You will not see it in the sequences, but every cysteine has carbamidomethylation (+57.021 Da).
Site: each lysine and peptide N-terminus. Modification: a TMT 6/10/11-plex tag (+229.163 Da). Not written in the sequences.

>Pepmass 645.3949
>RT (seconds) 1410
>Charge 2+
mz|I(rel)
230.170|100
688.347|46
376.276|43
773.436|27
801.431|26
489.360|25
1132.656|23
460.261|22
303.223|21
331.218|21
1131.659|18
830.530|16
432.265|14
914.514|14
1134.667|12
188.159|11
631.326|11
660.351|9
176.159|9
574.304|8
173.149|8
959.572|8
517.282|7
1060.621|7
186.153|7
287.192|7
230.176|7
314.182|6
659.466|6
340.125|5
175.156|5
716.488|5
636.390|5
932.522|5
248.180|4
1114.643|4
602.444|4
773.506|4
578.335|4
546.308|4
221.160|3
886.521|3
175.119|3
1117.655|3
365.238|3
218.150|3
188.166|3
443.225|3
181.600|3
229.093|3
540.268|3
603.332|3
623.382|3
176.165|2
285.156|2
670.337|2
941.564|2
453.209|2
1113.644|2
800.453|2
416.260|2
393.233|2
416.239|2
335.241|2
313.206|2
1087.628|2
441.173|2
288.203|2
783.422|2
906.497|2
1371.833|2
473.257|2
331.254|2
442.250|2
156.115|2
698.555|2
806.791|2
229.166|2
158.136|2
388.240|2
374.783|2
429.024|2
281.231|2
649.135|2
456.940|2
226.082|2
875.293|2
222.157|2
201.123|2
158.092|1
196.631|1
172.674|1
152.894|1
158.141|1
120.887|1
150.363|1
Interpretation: TEGGGGILK (prob. 99%)
PTMs: only the fixed ones; Calculated mass: 1288.7756 Da; Bonds covered: 8 of 8; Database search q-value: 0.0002; From protein: Similar to BC003277 protein (Predicted), isoform CRA_a (Tmem51, A6ITY1); Location: 50-58; Observed mass: 1288.775 Da; Residues whose order the peaks leave open: none
Fragment ions:
| m/z | ion |
|---|---|
| 376.276 | y1 +K |
| 489.360 | y2 +L |
| 602.444 | y3 +I |
| 659.466 | y4 +G |
| 716.488 | y5 +G |
| 773.506 | y6 +G |
| 830.530 | y7 +G |
| 959.572 | y8 +E |
| 331.218 | b1 +T |
| 460.261 | b2 +E |
| 517.282 | b3 +G |
| 574.304 | b4 +G |
| 631.326 | b5 +G |
| 688.347 | b6 +G |
| 801.431 | b7 +I |
| 914.514 | b8 +L |
| 941.564 | y8-H2O |
| 442.250 | b2-H2O |
| 670.337 | b6-H2O |
| 783.422 | b7-H2O |
| 303.223 | a1 |
| 432.265 | a2 |
| 546.308 | a4 |
| 603.332 | a5 |
| 660.351 | a6 |
| 773.436 | a7 |
| 886.521 | a8 |
| 636.390 | parent-H2O²⁺ |
| 229.093 | int GGGG |
| 285.156 | int GGGI |
| 230.170 | cleaved tag |

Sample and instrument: The sample is from Rattus norvegicus. Recorded for this sample: material: whole brain. Protease: trypsin. Instrument used: Orbitrap Fusion. Fragmentation used: HCD.